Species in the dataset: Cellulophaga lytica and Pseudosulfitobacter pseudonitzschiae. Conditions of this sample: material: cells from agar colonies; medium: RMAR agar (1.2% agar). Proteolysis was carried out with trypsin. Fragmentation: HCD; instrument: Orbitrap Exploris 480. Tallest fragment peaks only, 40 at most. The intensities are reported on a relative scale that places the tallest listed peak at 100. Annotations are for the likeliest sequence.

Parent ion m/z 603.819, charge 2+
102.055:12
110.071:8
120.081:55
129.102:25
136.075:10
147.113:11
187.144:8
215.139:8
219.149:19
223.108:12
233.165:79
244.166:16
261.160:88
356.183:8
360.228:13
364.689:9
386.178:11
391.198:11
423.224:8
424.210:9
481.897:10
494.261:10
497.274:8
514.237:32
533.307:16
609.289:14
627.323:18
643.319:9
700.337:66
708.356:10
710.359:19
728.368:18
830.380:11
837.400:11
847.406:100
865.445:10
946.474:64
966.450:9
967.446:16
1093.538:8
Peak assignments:
147.113: y(1)+
244.166: y(2)+
643.319: y(6)+
700.337: y(7)+
847.406: y(8)+
424.210: y(8)++
946.474: y(9)+
1093.538: y(10)+
261.160: b(2)+
360.228: b(3)+
129.102: y(1)-H2O+
830.380: y(8)-NH3+
233.165: a(2)+
120.081: F immonium
Leading candidate: LFVFGNNGNPK
Chance of being right: 99%
Monoisotopic mass: 1205.6193 Da
Matched intensity: 63%
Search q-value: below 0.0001
Species: Cellulophaga lytica
Observed mass: 1205.623 Da